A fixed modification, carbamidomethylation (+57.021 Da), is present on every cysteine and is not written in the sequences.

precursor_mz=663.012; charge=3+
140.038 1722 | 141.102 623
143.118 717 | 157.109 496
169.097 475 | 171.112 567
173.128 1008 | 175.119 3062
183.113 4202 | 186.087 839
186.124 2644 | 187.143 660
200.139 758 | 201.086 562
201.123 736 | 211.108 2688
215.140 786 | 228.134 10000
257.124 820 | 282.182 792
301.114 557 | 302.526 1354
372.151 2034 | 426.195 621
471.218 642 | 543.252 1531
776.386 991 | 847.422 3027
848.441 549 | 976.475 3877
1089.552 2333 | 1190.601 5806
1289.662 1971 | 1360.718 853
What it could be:
* LNVDGQAVTLEASDEKAAR - 99%
Intensity explained: 82%
Ions assigned: 175.119 y1 | 776.386 y7 | 847.422 y8 | 976.475 y9 | 1089.552 y10 | 1190.601 y11 | 1289.662 y12 | 1360.718 y13 | 228.134 b2 | 157.109 y1-18 | 211.108 b2-17 | 200.139 a2 | 143.118 internal AV-28 | 171.112 internal AV | 173.128 internal VT-28 | 183.113 internal VT-18 | 186.087 internal GQ | 187.143 internal TL-28 | 201.086 internal EA | 201.123 internal VT | 215.140 internal TL | 257.124 internal GQA | 301.114 internal DGQ | 372.151 internal DGQA

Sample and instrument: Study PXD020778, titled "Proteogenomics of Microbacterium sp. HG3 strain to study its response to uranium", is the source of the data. The sample analysed here came from Microbacterium sp. The protease used was trypsin. Recorded on Q Exactive HF.